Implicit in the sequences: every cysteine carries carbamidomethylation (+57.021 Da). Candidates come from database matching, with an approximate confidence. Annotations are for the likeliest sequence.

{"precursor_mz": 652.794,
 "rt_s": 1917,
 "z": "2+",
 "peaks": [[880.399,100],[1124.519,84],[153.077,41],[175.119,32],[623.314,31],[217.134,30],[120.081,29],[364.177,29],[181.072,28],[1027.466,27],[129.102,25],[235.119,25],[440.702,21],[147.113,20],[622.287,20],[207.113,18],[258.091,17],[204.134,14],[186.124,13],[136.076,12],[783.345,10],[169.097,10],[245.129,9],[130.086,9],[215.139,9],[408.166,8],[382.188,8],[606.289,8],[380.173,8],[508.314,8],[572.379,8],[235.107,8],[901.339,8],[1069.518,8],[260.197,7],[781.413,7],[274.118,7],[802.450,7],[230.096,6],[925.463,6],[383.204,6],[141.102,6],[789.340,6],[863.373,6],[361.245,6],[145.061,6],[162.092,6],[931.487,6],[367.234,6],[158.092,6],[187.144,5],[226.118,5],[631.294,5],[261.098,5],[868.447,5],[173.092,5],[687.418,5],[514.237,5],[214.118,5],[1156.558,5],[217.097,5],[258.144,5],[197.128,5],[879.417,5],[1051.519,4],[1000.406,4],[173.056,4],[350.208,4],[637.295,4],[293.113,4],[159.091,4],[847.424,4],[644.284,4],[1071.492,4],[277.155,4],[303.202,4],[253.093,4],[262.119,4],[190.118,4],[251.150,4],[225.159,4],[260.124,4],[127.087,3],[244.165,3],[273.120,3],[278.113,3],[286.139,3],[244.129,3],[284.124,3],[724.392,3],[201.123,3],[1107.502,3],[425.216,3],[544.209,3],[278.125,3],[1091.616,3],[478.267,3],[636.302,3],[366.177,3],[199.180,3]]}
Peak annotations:
175.119	y1
425.216	y3
623.314	y5
783.345	y6
880.399	y7
440.702	y7^2
1027.466	y8
514.237	y8^2
1124.519	y9
181.072	b1
278.125	b2
158.092	y1-NH3
606.289	y5-NH3
863.373	y7-NH3
1107.502	y9-NH3
153.077	a1
644.284	prec-NH3^2
217.134	internal-PF-CO
230.096	internal-PC-CO
245.129	internal-PF
258.091	internal-PC
286.139	internal-PTS
120.081	immonium F
136.076	immonium Y
ID: [+43.0058]-HPFPCPTSYR, probability 99%
PTMs: carbamylation on the N-terminus
Chemical formula: C58H81N17O16S
Calculated mass: 1303.5768 Da
Bonds covered: 7 of 9
Protein: NADPH--cytochrome P450 reductase (POR, P16435)
Protein's organism: Homo sapiens
Neutral mass: 1303.573 Da

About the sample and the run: Derived from Homo sapiens. Experimental condition: clinical group: histologically normal; time: adult; material: monocytes; extract: basic reversed-phase peptide fractionation; method: basic reversed-phase fractionation, LTQ Orbitrap Elite; fraction: 09. Peptides were produced with trypsin as the protease. Fragmentation was done with HCD.